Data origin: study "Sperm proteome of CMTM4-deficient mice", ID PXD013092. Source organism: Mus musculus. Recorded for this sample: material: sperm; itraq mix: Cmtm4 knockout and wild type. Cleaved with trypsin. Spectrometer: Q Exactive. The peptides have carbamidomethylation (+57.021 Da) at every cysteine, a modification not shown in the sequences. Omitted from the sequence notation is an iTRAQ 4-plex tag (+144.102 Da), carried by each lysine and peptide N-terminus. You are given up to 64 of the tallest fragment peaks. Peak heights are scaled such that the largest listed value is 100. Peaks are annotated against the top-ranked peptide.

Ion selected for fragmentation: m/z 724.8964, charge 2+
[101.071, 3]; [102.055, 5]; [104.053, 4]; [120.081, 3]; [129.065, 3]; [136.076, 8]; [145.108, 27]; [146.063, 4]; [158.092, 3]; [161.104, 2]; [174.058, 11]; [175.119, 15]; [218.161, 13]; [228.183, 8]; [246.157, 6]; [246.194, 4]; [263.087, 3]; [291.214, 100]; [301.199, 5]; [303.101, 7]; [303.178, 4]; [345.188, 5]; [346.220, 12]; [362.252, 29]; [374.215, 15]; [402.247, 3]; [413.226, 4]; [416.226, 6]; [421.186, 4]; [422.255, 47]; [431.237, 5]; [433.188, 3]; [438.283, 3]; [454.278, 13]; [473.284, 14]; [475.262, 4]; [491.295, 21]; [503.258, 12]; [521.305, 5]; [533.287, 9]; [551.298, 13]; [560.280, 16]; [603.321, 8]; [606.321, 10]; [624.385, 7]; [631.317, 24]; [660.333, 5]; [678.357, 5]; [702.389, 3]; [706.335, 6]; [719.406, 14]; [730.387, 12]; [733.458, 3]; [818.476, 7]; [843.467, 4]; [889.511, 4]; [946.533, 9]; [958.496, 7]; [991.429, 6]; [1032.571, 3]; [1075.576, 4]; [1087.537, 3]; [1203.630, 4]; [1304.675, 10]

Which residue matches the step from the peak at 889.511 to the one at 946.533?
Peak-to-peak difference 57.022; matches glycine (G), residue mass 57.021.

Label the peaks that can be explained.
101.071 internal-GA-CO | 102.055 immonium E | 129.065 internal-GA | 145.108 cleaved tag | 218.161 a1 | 246.157 b1 | 291.214 y1 | 303.178 b2 | 346.220 a3 | 362.252 y2 | 374.215 b3 | 473.284 y3-H2O | 475.262 a4 | 491.295 y3 | 503.258 b4 | 560.280 b5 | 603.321 a6 | 606.321 y4 | 631.317 b6 | 702.389 a7 | 719.406 y5 | 730.387 b7 | 818.476 y6 | 843.467 b8 | 889.511 y7 | 946.533 y8 | 958.496 b9 | 1075.576 y9 | 1087.537 b10 | 1203.630 y11

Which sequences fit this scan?
TGAEGAVLDEAK
Certainty: 0.99
Alternatives: -

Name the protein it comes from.
Kinesin-1 heavy chain (Kif5b, Q61768), residues 241 to 252 (shared; other genes: 6).